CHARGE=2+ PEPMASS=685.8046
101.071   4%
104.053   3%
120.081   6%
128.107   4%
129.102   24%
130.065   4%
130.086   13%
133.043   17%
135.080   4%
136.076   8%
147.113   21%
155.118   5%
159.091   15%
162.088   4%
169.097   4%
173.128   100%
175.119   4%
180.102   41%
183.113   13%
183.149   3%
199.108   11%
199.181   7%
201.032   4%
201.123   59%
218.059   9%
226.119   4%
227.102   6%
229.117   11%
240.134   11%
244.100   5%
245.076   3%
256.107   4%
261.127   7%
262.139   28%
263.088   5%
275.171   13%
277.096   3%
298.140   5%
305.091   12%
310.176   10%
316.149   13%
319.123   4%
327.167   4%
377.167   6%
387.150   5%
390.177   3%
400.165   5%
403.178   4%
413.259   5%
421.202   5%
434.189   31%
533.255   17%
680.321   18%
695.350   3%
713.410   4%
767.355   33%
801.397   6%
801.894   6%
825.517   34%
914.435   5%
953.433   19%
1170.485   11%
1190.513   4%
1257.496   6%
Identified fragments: 147.113 y1, 262.139 y2, 377.167 y3, 434.189 y4, 533.255 y5, 680.321 y6, 767.355 y7, 953.433 y8, 1170.485 y10, 201.123 b2, 129.102 y1-H2O, 130.086 y1-NH3, 183.113 b2-H2O, 240.134 b3-H2O, 400.165 b4-H2O, 173.128 a2, 218.059 GC(cam) internal, 305.091 SGC(cam) internal, 387.150 VGDD internal, 120.081 immonium F, 133.043 immonium C(cam), 159.091 immonium W
Sequence: LSGC(cam)WSFVGDDK
How sure: almost certain, 99%
Other candidates: none
Modifications: carbamidomethylation on C4
Calculated monoisotopic mass: 1369.5973 Da
Error: -1.9 ppm
Matched intensity: 62%
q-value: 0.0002
From protein: Meprin A subunit (mep1a.2, A0A1S3MAL5)
Organism: Salmo salar
Precursor neutral mass: 1369.595 Da

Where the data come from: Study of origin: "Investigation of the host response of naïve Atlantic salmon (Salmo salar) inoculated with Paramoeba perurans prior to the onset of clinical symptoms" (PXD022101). Source species: Salmo salar. Sample details: material: blood serum. Digestion protease: trypsin. Spectra were recorded on Q Exactive using HCD fragmentation.